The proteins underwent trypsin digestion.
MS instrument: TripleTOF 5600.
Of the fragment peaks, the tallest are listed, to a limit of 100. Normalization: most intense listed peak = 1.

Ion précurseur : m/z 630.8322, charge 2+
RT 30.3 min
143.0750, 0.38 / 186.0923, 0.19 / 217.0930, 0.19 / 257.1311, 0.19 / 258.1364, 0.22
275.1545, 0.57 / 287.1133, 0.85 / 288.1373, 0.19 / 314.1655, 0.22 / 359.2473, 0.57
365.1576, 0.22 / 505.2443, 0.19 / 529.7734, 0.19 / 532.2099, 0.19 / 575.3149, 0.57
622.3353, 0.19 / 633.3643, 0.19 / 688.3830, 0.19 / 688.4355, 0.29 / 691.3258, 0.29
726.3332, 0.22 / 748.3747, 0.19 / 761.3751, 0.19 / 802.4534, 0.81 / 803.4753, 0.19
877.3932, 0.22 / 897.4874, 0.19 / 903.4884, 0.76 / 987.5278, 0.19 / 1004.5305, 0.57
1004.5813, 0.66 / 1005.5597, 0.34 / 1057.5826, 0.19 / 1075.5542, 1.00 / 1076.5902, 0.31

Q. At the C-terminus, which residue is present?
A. It is arginine (R).

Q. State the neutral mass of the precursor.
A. Taking the proton mass 1.00728 off the m/z and then multiplying by 2 gives 1259.650 Da.

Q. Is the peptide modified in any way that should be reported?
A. No, none.

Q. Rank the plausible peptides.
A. NAATTNLSEALR [very high, 99%]

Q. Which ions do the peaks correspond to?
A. 359.2473 y3 | 575.3149 y5 | 688.3830 y6 | 802.4534 y7 | 903.4884 y8 | 1004.5305 y9 | 1075.5542 y10 | 186.0923 b2 | 257.1311 b3 | 987.5278 y9-17 | 1057.5826 y10-18 | 529.7734 y10-17^2 | 622.3353 precursor-17^2 | 314.1655 internal EAL

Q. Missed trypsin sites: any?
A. There are none.

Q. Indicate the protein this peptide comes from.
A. ABC transporter B family member 27 (ABCB27, Q0WML0, Arabidopsis thaliana), residues 189 to 200; the same sequence is also encoded elsewhere (other genes: 7).

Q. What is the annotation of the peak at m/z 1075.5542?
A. m/z 1075.5542, ion y10, the last 10 residues (ATTNLSEALR), charge 1+.

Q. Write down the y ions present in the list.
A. y3, y5, y6, y7, y8, y9 and y10.